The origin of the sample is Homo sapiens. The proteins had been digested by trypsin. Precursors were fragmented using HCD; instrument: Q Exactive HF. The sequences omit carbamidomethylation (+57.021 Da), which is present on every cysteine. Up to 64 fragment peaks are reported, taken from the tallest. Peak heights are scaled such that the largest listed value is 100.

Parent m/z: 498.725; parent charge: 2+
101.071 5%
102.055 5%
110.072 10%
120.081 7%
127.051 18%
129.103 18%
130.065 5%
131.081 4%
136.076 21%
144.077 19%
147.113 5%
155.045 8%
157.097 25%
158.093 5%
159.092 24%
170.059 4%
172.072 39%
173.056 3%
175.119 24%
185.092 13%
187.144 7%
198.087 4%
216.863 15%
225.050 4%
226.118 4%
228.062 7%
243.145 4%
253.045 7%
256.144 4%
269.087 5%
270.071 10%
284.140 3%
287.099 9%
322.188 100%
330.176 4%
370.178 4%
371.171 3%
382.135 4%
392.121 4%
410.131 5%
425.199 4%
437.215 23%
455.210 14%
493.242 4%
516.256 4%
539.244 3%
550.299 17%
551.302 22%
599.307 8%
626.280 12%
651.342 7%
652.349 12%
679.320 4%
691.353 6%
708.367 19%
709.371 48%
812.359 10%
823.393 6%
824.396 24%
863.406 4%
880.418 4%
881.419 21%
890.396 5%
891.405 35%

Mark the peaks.
  425.20 y3
  539.24 y4
  626.28 y5
  812.36 y6
  455.21 y7++
  185.09 b2
  371.17 b3
  863.41 b7
  891.41 y7-H2O
  157.10 a2
  330.18 int(SNK)
  493.24 int(SNKY)
  516.26 int(WSNK)
  136.08 Imm-Y
  159.09 Imm-W

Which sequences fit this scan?
SPWSNKYD (0.99)

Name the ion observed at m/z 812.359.
m/z 812.359 is y6: the last 6 residues (WSNKYD), charge 1+.